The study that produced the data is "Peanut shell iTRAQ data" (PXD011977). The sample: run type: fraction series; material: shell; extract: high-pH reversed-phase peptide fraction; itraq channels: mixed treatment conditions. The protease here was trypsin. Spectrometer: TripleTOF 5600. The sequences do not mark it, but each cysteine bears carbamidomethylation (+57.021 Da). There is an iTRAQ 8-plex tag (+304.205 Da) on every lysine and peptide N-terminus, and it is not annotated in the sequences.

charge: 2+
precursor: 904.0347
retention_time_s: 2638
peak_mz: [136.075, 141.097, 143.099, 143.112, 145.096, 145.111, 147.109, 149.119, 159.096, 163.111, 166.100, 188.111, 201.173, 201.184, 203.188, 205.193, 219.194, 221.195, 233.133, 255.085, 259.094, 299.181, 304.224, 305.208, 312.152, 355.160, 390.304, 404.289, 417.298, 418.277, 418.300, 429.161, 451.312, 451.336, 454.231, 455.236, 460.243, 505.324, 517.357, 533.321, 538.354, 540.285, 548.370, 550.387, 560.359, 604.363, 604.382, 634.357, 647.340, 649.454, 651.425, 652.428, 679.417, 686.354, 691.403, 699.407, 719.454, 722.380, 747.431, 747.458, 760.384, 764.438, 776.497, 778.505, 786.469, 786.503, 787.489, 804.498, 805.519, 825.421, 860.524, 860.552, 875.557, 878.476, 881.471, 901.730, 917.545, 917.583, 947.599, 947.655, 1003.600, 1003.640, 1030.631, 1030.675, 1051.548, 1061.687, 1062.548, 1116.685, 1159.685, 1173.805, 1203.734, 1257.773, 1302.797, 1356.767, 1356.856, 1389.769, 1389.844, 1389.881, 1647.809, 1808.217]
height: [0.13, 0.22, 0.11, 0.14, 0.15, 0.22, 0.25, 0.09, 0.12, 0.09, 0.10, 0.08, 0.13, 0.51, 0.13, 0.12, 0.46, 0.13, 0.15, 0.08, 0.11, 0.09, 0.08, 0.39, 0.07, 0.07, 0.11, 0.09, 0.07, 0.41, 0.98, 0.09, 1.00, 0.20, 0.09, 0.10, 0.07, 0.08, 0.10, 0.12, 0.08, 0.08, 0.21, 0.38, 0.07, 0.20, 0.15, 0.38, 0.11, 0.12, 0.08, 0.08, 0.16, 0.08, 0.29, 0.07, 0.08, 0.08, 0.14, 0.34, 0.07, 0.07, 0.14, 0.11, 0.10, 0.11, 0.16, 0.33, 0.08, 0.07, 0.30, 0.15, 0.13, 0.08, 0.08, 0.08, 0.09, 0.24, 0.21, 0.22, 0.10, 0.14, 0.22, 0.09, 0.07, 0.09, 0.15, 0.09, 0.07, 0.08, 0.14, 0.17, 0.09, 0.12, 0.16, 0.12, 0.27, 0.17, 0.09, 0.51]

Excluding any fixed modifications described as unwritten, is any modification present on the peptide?
No, none.

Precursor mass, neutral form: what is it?
1806.055 Da, calculated as (m/z − 1.00728) × 2.

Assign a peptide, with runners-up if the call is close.
LWSLVPQEVK
Reliability: confident

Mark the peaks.
451.312 is y1, 550.387 is y2, 679.417 is y3, 1003.600 is y6, 1116.685 is y7, 1203.734 is y8, 1389.769 is y9, 418.300 is b1, 604.382 is b2, 691.403 is b3, 804.498 is b4, 1356.767 is b9, 786.469 is b4-H2O, 390.304 is a1, 776.497 is a4, 355.160 is internal PQE, 454.231 is internal VPQE, 305.208 is intact tag

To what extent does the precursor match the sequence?
The calculated value is m/z 904.0505, and the resulting error is -17.5 ppm.